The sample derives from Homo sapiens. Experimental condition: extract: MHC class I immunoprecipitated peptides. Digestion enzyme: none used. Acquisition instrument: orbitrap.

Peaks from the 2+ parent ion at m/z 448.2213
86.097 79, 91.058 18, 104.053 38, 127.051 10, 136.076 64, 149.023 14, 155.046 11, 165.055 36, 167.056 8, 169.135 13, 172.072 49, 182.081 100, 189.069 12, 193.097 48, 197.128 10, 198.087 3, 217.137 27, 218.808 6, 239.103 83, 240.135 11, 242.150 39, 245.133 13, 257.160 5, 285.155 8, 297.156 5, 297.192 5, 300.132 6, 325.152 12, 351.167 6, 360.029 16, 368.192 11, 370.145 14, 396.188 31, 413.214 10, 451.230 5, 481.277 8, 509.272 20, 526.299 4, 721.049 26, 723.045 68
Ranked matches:
1. GNIGALMGY | 0.99
Mods: none; Formula: C39H62N10O12S; Monoisotopic mass: 894.4269 Da; Precursor mass error: +1.2 ppm; Matched intensity: 65%; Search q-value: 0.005; Source protein: Interferon alpha-inducible protein 6 (IFI6, P09912); Location: 109-117; Taxon: Homo sapiens
Peak assignments: 86.097 is immonium L/I, 104.053 is immonium M, 136.076 is immonium Y, 155.046 is b(2)-NH3, 172.072 is b(2), 182.081 is y(1), 189.069 is int. MG, 217.137 is int. LM-CO, 239.103 is y(2), 242.150 is int. IGA, 245.133 is int. LM, 257.160 is a(3), 285.155 is b(3), 325.152 is b(4)-NH3, 370.145 is y(3), 396.188 is b(5)-NH3, 413.214 is b(5), 509.272 is b(6)-NH3, 526.299 is b(6)